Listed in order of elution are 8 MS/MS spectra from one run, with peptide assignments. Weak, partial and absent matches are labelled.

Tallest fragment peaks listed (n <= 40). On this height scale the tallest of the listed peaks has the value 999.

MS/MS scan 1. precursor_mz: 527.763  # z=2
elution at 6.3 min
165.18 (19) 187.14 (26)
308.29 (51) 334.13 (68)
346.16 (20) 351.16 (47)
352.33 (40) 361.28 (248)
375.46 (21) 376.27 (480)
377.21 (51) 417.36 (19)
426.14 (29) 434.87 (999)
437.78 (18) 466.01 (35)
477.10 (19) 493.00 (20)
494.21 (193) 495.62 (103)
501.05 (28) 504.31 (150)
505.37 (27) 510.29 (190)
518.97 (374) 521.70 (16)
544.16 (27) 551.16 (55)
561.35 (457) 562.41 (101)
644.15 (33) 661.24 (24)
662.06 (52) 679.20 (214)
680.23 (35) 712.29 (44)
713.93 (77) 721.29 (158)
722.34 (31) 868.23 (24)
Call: GEFC[Carbamidomethyl]GQK[TMT6plex]
Chance of being right: 99%
Peak labels: b2 (187.14) | b3 (334.13) | y4++ (361.28) | y1 (376.27) | y1 isotope (377.21) | y5++ (434.87) | b4 (494.21) | y2 (504.31) | y2 isotope (505.37) | precursor-H2O++ (518.97) | b5 (551.16) | y3 (561.35) | y3 isotope (562.41) | b6-H2O (661.24) | b6 (679.20) | b6 isotope (680.23) | y4 (721.29) | y4 isotope (722.34)

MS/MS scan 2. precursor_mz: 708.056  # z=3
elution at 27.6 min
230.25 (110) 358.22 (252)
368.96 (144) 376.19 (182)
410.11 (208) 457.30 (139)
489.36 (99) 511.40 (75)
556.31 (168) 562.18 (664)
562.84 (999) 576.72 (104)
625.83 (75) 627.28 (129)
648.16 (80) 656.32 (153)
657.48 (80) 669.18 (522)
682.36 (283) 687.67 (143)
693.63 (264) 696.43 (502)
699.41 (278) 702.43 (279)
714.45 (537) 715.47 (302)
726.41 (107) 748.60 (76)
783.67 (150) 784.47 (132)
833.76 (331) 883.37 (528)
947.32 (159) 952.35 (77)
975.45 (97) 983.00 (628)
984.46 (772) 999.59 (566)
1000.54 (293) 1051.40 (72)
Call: unassigned

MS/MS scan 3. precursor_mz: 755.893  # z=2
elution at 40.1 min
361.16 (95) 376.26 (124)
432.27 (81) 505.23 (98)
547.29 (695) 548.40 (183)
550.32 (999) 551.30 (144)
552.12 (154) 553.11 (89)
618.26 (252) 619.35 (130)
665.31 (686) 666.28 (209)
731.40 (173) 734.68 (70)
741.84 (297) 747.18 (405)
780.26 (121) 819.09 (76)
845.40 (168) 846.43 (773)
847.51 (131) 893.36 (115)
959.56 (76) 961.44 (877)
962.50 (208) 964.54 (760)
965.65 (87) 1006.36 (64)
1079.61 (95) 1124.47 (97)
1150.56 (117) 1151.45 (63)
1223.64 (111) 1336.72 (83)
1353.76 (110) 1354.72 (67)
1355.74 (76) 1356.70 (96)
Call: [TMT6plex]-MADALDN[Deamidated]YVIR
Chance of being right: 99%
Peak labels: b1 (361.16) | b2 (432.27) | b3 (547.29) | b3 isotope (548.40) | y4 (550.32) | y4 isotope (551.30) | b4 (618.26) | b4 isotope (619.35) | y5 (665.31) | y5 isotope (666.28) | b5 (731.40) | precursor-H2O++ (747.18) | y6 (780.26) | b6 (846.43) | b6 isotope (847.51) | y7 (893.36) | b7 (961.44) | b7 isotope (962.50) | y8 (964.54) | y8 isotope (965.65) | y9 (1079.61) | b8 (1124.47) | y10 (1150.56) | y10 isotope (1151.45) | b9 (1223.64) | b10 (1336.72)

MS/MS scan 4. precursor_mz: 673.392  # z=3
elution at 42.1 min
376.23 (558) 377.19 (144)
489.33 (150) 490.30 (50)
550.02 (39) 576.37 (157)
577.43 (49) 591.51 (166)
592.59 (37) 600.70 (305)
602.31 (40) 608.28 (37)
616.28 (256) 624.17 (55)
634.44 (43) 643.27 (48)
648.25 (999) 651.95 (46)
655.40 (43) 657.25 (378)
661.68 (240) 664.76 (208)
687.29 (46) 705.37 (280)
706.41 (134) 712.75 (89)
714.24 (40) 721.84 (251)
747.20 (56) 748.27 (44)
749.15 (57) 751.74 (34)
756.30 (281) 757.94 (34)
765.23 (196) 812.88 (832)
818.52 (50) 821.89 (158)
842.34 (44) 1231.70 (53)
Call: [TMT6plex]-EIELQQQTIESLK[TMT6plex] picked at isotope +1
Chance of being right: 90%
Peak labels: y1 (376.23) | y1 isotope (377.19) | y2 (489.33) | y2 isotope (490.30) | b7++ (550.02) | y3 (576.37) | y3 isotope (577.43) | b8-H2O++ (591.51) | b8++ (600.70) | b9++ (657.25) | y4 (705.37) | y4 isotope (706.41) | b10++ (721.84) | b11++ or y11-NH3++ (765.23) | b12-H2O++ (812.88) | y5 (818.52) | b12++ (821.89) | b5 (842.34)

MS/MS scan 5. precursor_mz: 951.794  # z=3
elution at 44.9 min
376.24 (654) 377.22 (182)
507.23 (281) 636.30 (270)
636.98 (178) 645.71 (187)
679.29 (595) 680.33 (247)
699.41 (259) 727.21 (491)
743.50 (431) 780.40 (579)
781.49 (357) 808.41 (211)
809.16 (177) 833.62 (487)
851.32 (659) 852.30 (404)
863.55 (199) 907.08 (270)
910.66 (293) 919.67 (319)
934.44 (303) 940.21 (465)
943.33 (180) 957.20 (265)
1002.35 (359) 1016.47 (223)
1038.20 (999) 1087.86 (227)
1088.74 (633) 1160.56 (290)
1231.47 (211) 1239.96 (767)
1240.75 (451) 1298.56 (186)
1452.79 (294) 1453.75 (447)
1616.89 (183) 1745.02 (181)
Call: [TMT6plex]-IQDLDTTDTGYYQC[Carbamidomethyl]VATN[Deamidated]GMK[TMT6plex]
Chance of being right: 85%
Peak labels: y1 (376.24) | y1 isotope (377.22) | y2 (507.23) | b10-H2O++ (636.30) | b10++ (645.71) | y4 (679.29) | y4 isotope (680.33) | b4 (699.41) | b11++ (727.21) | y5 (780.40) | y5 isotope (781.49) | b12++ (808.41) | y6 (851.32) | y6 isotope (852.30) | b13-H2O++ (863.55) | y14++ (919.67) | b14-H2O++ (943.33) | b15++ (1002.35) | b7 (1016.47) | b17++ (1087.86) | b20++ (1239.96) | b11 (1452.79)

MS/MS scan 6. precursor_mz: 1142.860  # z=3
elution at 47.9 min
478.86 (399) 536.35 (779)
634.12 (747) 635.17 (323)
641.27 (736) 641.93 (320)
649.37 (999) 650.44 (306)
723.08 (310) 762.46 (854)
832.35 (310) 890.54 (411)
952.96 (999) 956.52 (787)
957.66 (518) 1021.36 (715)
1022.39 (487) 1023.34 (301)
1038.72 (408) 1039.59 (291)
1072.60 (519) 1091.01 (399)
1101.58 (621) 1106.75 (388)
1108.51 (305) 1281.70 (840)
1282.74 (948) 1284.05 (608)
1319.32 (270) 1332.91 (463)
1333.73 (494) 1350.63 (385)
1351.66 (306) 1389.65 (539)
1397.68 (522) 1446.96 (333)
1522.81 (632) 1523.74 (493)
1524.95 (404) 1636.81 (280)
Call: [TMT6plex]-C[Carbamidomethyl]EDC[Carbamidomethyl]GGLLSEGDNQGC[Carbamidomethyl]YPLDGHILC[Carbamidomethyl]K[TMT6plex] picked at isotope +1
Chance of being right: 50%
Next best: [TMT6plex]-C[Carbamidomethyl]EDC[Carbamidomethyl]GGLLSEGDN[Deamidated]QGC[Carbamidomethyl]YPLDGHILC[Carbamidomethyl]K[TMT6plex], probability 20%; [TMT6plex]-C[Carbamidomethyl]EDC[Carbamidomethyl]GGLLSEGDNQ[Deamidated]GC[Carbamidomethyl]YPLDGHILC[Carbamidomethyl]K[TMT6plex], probability 10%
Peak labels for the first candidate: y6++ (478.86) | y2 (536.35) | b3 (634.12) | b3 isotope (635.17) | y3 (649.37) | y3 isotope (650.44) | y10++ (723.08) | y4 (762.46) | y14++ (952.96) | y6 (956.52) | y6 isotope (957.66) | b7 (1021.36) | b7 isotope (1022.39) | y16++ (1038.72) | y9 (1281.70) | b22++ (1332.91) | b10 (1350.63) | b10 isotope (1351.66) | b13 (1636.81)

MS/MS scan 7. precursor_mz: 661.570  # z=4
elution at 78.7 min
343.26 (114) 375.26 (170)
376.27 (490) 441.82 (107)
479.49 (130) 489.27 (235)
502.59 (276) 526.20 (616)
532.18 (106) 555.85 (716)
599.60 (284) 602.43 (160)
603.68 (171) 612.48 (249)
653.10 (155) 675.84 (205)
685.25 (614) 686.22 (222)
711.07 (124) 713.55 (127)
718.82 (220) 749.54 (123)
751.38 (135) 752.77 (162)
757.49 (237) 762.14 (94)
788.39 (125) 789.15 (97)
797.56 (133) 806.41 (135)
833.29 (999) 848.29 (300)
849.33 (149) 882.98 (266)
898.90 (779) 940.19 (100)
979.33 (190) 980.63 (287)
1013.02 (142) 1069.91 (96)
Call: [TMT6plex]-HGEEVTPEDVLSAAMYPDVFAH
Chance of being right: 90%
Peak labels: y6++ (343.26) | b6++ (441.82) | y9++ (526.20) | b9++ (612.48) | y6 (685.25) | y6 isotope (686.22) | y13++ (711.07) | b11++ (718.82) | b12-H2O++ (752.77) | b12++ (762.14) | b13-H2O++ (788.39) | b13++ (797.56) | y15++ or b14++ (833.29) | y7 (848.29) | y7 isotope (849.33) | b15++ (898.90) | y8 or b7 (979.33)

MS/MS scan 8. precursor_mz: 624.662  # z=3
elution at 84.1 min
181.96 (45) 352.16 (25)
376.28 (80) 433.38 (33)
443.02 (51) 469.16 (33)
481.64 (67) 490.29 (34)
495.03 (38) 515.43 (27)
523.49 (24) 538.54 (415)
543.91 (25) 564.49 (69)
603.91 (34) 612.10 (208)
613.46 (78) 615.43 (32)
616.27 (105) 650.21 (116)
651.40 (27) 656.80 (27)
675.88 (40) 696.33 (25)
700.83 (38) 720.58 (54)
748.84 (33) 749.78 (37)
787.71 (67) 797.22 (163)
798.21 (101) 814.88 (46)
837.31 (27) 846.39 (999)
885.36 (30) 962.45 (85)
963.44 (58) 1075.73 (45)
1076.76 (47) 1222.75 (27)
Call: [TMT6plex]-ELIDDFIFPASNVY
Chance of being right: 85%
Peak labels: y1 (181.96) | b7++ (538.54) | b8++ (612.10) | y6 (650.21) | y7 (797.22) | y7 isotope (798.21) | b13++ (846.39) | b6 (962.45) | b6 isotope (963.44) | b8 (1222.75)

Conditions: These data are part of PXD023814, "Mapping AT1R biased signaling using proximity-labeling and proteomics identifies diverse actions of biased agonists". Sample origin: Homo sapiens. The study maps proteins near the angiotensin II type 1 receptor (AT1R) after stimulation with six ligands of different bias (full agonist, partial agonist, G protein-biased and beta-arrestin-biased agonists) at 90 s, 10 min and 60 min, using APEX peroxidase proximity labeling in receptor-overexpressing cells. Biotinylated proteins were enriched and quantified by multiplexed TMT proteomics, with four independent experiments per time point. Conditions of this sample: material: cells (streptavidin-enriched proximity-labeled proteins); genotype: doxycycline-inducible AT1R-APEX overexpression; extract: biotin-streptavidin enrichment; method: TMT multiplexed labeling, Orbitrap. Proteins were digested with trypsin. Spectra were acquired by CID fragmentation. Fragment m/z values are accurate only to about 0.5.